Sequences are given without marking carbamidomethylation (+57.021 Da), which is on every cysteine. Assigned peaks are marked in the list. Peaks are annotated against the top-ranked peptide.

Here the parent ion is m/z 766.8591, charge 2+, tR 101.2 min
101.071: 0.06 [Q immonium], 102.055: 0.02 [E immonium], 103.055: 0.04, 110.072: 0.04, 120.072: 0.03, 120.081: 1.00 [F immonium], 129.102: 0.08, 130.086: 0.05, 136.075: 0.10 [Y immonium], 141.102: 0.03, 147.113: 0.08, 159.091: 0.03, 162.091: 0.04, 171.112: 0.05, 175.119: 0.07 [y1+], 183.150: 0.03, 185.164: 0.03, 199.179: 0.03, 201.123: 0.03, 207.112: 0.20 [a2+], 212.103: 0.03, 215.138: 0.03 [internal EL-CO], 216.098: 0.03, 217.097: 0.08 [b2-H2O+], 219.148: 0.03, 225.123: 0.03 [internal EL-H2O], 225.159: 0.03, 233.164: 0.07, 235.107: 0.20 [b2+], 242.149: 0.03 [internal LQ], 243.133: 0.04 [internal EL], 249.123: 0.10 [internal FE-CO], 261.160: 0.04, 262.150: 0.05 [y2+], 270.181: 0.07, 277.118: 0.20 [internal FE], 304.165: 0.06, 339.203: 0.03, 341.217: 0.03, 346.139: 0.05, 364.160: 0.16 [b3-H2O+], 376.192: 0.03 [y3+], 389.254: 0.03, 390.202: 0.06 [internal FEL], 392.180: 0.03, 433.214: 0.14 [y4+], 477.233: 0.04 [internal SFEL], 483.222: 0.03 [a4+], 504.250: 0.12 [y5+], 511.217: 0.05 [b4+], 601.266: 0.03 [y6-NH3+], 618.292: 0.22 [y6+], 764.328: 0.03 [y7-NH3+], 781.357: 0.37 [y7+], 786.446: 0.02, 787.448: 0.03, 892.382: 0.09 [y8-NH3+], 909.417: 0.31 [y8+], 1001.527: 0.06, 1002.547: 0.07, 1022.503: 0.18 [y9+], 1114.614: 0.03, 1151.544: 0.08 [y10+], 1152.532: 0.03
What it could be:
- FSFELQYNAGNSR | 99%
Modifications: none; Chemical formula: C68H97N19O22; Calculated monoisotopic mass: 1531.7056 Da; Mass error: -1.2 ppm; Matched intensity: 75%; Measured neutral mass: 1531.704 Da; Order taken from the database: F1-S2

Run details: The enzyme used for digestion was trypsin. Peptides were fragmented with HCD and the spectra were recorded on Q Exactive.